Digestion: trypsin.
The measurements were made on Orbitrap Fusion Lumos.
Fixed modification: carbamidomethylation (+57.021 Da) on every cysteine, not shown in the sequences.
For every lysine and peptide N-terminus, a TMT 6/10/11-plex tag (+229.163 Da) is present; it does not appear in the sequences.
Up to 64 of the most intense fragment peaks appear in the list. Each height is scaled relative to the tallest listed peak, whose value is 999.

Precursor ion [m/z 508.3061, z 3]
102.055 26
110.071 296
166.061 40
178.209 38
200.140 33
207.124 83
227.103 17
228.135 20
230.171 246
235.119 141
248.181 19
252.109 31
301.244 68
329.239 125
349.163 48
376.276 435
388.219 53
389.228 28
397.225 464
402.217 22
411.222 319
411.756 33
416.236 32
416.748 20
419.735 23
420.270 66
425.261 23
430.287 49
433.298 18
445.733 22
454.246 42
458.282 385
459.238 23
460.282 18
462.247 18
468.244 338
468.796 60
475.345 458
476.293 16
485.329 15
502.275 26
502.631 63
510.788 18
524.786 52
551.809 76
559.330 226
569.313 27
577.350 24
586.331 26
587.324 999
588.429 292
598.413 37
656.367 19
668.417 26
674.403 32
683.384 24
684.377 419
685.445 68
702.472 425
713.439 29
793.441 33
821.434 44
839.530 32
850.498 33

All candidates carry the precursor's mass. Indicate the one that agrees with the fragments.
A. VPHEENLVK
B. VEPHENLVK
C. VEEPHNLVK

Answer: C (VEEPHNLVK). Totals of matched b and y ions: 9 for A, 10 for B and 15 for C.

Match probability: 0.99
Ions assigned: 102.055 [E immonium] | 110.071 [H immonium] | 200.140 [internal NL-CO] | 207.124 [internal PH-CO] | 227.103 [internal EP] | 228.135 [internal NL] | 230.171 [intact tag] | 235.119 [internal PH] | 252.109 [internal HN] | 301.244 [a1+] | 329.239 [b1+] | 349.163 [internal PHN] | 376.276 [y1+] | 402.217 [b5-H2O++] | 411.222 [b5++] | 411.756 [y5-NH3++] | 420.270 [y5++] | 430.287 [a2+] | 458.282 [b2+] | 459.238 [b6-H2O++] | 460.282 [y6-NH3++] | 462.247 [internal PHNL] | 468.244 [b6++] | 468.796 [y6++] | 475.345 [y2+] | 502.631 [p-NH3+++] | 524.786 [b7++] | 559.330 [a3+] | 569.313 [b3-H2O+] | 587.324 [b3+] | 588.429 [y3+] | 684.377 [b4+] | 685.445 [y4-NH3+] | 702.472 [y4+] | 793.441 [a5+] | 821.434 [b5+] | 839.530 [y5+]